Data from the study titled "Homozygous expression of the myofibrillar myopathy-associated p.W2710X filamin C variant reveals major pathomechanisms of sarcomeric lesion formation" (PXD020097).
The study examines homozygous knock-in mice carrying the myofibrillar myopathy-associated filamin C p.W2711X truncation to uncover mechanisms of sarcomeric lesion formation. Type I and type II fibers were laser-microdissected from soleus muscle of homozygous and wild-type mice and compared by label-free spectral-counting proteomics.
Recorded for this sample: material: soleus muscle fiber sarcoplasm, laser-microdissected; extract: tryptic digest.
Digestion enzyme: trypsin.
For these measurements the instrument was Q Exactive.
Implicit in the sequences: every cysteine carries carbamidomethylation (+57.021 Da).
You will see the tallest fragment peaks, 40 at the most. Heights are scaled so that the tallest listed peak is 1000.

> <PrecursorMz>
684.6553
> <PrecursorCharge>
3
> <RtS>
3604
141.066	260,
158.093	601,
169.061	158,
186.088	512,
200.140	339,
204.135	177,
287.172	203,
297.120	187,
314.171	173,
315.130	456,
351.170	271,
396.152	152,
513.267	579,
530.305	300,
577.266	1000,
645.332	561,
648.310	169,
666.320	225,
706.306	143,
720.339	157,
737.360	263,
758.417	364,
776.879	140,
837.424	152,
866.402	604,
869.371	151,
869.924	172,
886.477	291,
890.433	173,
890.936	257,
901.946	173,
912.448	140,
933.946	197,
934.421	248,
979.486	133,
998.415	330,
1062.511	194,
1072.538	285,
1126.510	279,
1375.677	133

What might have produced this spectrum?
NAENAIEALKEYEPEM[+15.9949]GK
Chance of being right: 99%

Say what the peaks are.
204.135 (y(2)); 351.170 (y(3)); 577.266 (y(5)); 706.306 (y(6)); 869.371 (y(7)); 998.415 (y(8)); 1126.510 (y(9)); 720.339 (y(12)^2+); 776.879 (y(13)^2+); 933.946 (y(16)^2+); 186.088 (b(2)); 315.130 (b(3)); 287.172 (y(3)-CH4SO); 513.267 (y(5)-CH4SO); 934.421 (y(8)-CH4SO); 1062.511 (y(9)-CH4SO); 1375.677 (y(12)-CH4SO); 901.946 (y(16)-CH4SO^2+); 169.061 (b(2)-NH3); 297.120 (b(3)-H2O); 158.093 (a(2)); 314.171 (int. AIE)

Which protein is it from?
Sarcoplasmic/endoplasmic reticulum calcium ATPase 1 (Atp2a1, Q8R429), residues 111 to 128 (not unique: other genes encoding it, 1).

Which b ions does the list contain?
b2 and b3.

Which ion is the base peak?
The signal at m/z 577.266 is annotated y(5): the last 5 residues (PEMGK), charge 1+.